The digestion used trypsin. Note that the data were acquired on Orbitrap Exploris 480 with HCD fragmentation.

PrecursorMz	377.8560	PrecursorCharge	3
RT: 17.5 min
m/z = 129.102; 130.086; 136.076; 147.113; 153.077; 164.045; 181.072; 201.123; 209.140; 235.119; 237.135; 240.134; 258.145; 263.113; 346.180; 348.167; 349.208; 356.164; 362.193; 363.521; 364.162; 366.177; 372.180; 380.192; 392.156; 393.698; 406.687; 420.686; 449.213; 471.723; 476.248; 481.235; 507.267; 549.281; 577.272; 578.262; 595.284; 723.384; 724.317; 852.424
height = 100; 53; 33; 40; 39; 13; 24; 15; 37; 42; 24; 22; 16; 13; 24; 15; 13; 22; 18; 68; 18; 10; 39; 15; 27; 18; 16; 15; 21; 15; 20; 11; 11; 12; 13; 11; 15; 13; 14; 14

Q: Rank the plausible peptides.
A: (carb)-HVEYREQK (85%)

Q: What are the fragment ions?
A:
y1-H2O: 129.102
y1-NH3: 130.086
Imm-Y: 136.076
y1: 147.113
a1: 153.077
b1: 181.072
y2-NH3: 258.145
b5-NH3 2+: 356.164
y5 2+: 362.193
p-NH3 3+: 372.180
b6-NH3 2+: 420.686
int EYR: 449.213
y7 2+: 476.248
int YREQ: 577.272
y5: 723.384
y6: 852.424

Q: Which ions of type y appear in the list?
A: y1, y5, y6 and y7.

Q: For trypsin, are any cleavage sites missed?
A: Yes: after R5 (1 in all).